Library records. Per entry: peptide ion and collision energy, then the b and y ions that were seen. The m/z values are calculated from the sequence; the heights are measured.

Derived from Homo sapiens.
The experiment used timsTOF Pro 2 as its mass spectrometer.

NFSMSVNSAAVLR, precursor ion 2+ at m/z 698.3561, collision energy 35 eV
	349.151|304 [b3]
	529.346|999 [y5]
	616.378|304 [y6]
	730.421|956 [y7]
	829.489|550 [y8]
	916.521|680 [y9]
	1047.562|463 [y10]
	1134.594|145 [y11]

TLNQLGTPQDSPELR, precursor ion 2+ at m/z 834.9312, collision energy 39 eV
	215.139|226 [b2]
	288.203|531 [y2]
	329.182|710 [b3]
	457.241|445 [b4]
	514.298|827 [y4]
	570.325|812 [b5]
	601.330|640 [y5]
	627.346|476 [b6]
	716.357|304 [y6]
	728.394|250 [b7]
	844.416|219 [y7]
	941.469|999 [y8]
	1042.516|78 [y9]
	1068.532|398 [b10]
	1099.538|968 [y10]
	1155.564|273 [b11]
	1212.622|320 [y11]
	1340.680|203 [y12]
	1494.743|375 [b14]

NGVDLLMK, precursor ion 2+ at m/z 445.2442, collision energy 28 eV
	271.140|377 [b3]
	278.153|999 [y2]
	391.237|408 [y3]
	504.321|69 [y4]
	619.348|911 [y5]
	718.417|132 [y6]
	775.438|245 [y7]

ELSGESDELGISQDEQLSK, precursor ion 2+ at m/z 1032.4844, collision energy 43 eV
	234.145|397 [y2]
	330.166|705 [b3]
	347.229|338 [y3]
	387.187|147 [b4]
	475.287|323 [y4]
	516.230|367 [b5]
	603.262|367 [b6]
	604.330|382 [y5]
	719.357|338 [y6]
	847.332|470 [b8]
	847.416|162 [y7]
	934.448|691 [y8]
	960.416|632 [b9]
	1047.532|470 [y9]
	1104.553|426 [y10]
	1130.521|191 [b11]
	1217.553|338 [b12]
	1217.637|999 [y11]
	1345.612|206 [b13]
	1346.680|529 [y12]
	1461.707|367 [y13]
	1548.739|147 [y14]

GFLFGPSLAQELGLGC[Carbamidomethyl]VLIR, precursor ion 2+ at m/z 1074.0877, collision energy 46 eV
	288.203|274 [y2]
	318.181|891 [b3]
	401.287|285 [y3]
	465.250|382 [b4]
	500.355|451 [y4]
	522.271|394 [b5]
	619.324|297 [b6]
	660.386|645 [y5]
	706.356|514 [b7]
	717.408|999 [y6]
	819.440|291 [b8]
	830.492|588 [y7]
	887.513|599 [y8]
	890.477|382 [b9]
	1000.597|480 [y9]
	1018.536|360 [b10]
	1129.640|257 [y10]
	1147.578|388 [b11]
	1257.698|320 [y11]
	1260.662|217 [b12]
	1317.684|268 [b13]
	1328.735|491 [y12]
	1430.768|360 [b14]
	1441.820|114 [y13]
	1528.852|57 [y14]
	1625.904|394 [y15]
	1682.926|63 [y16]

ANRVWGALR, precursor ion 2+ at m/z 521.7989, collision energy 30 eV
	342.188|464 [b3]
	359.240|60 [y3]
	416.262|508 [y4]
	441.257|257 [b4]
	602.341|999 [y5]
	627.336|289 [b5]
	684.358|295 [b6]
	701.409|590 [y6]
	755.395|355 [b7]
	868.479|164 [b8]

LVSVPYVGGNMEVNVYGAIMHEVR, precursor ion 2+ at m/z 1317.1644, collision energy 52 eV
	671.329|500 [y5]
	912.472|416 [y8]
	1075.535|208 [y9]
	1117.571|999 [b11]
	1516.758|500 [y13]